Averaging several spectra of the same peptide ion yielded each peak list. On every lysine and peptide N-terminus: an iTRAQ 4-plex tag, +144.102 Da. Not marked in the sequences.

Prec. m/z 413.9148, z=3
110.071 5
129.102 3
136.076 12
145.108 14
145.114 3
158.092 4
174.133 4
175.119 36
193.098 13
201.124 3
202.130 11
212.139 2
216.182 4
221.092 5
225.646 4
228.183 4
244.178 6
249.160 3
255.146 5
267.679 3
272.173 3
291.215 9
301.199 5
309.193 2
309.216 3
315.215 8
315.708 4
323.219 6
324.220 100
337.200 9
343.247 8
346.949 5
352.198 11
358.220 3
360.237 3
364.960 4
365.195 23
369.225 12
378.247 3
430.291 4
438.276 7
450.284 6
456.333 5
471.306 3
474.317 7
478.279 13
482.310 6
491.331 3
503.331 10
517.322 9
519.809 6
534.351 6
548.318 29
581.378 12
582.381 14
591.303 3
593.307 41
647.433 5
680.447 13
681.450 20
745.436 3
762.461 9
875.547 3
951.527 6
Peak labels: 175.12 y1 +R; 534.35 y3 +SK; 267.68 y3^2; 647.43 y4 +L; 324.22 y4^2; 762.46 y5 +D; 875.55 y6 +I; 438.28 y6^2; 519.81 y7^2 +Y; 202.13 b1 +G; 365.20 b2 +Y; 478.28 b3 +I; 593.31 b4 +D; 158.09 y1-17; 430.29 y2-17; 517.32 y3-17; 315.22 y4-18^2; 315.71 y4-17^2; 745.44 y5-17; 337.20 a2; 450.28 a3; 201.12 internal LS; 360.24 internal SK; 136.08 immonium Y; 145.11 whole tag
Call: GYIDLSKR
Certainty: 99%
Competing matches: none
Monoisotopic mass: 1238.7227 Da
Share of listed intensity explained: 56%
Backbone bonds with an ion: 6 of 7
Residues whose order the peaks leave open: S6-K7

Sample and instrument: The sample material stems from Plasmodium falciparum. The experiment used HCD for fragmentation.